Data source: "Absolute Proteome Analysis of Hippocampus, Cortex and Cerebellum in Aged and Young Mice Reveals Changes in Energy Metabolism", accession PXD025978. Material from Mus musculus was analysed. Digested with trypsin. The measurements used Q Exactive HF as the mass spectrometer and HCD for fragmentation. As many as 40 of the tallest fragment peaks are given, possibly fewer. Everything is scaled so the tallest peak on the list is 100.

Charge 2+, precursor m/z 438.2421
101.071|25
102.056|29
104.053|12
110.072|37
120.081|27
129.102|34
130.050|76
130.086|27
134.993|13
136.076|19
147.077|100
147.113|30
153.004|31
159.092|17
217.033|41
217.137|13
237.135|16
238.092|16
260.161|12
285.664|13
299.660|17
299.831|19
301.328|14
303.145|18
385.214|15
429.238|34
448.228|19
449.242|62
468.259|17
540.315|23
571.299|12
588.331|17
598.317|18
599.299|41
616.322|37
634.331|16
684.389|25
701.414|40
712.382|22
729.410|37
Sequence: QIRSMLQ [fair, 80%]
Fragment annotation:
101.07	a1
104.05	M immonium
130.05	y1-NH3
147.08	y1
260.16	y2
299.66	b5-H2O^2+
429.24	precursor-H2O^2+
468.26	b4-NH3
588.33	a5
598.32	b5-H2O
599.30	b5-NH3
616.32	b5
634.33	y5
701.41	a6
712.38	b6-NH3
729.41	b6